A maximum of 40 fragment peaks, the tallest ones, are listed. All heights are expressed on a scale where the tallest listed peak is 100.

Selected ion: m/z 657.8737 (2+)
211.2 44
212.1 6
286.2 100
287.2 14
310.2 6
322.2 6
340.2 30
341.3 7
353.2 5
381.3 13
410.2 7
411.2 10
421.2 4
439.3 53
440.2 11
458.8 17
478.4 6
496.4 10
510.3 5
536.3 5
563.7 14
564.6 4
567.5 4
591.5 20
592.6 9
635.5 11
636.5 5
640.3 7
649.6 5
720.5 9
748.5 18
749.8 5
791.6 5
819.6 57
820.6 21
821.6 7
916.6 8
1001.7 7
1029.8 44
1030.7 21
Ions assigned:
* 286.2 = y3
* 322.2 = b3-H2O
* 340.2 = b3
* 381.3 = y4-H2O
* 411.2 = a4
* 421.2 = b4-H2O
* 439.3 = b4
* 440.2 = b4 M+1
* 458.8 = b9^2
* 478.4 = y5-H2O
* 496.4 = y5
* 536.3 = b5
* 567.5 = y6
* 591.5 = y12-H2O^2
* 635.5 = b6
* 636.5 = b6 M+1
* 720.5 = a7
* 748.5 = b7
* 791.6 = a8
* 819.6 = b8
* 820.6 = b8 M+1
* 916.6 = b9
* 1001.7 = a10
* 1029.8 = b10
* 1030.7 = b10 M+1
First choice: DSHVPVLAPLPIG
Estimated probability: 0.99
Next best: n/a
Modified residues: none; Molecular formula: C61H99N15O17; Monoisotopic mass: 1313.7343 Da; Precursor error: -1.1 ppm; Bond coverage: 8 of 12; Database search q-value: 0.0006; Precursor neutral mass: 1313.733 Da; Stretches of unproven order: D1-H3, P11-G13

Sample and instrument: The sample originates from Arabidopsis thaliana. The sample: genotype: DCS4 overexpression (Flag tag); treatment: immunoprecipitation bait DCS4 (Flag tag). The protease used was trypsin. Precursors were fragmented using HCD; instrument: Orbitrap Fusion. MS2 resolution: low (0.5 m/z tolerance).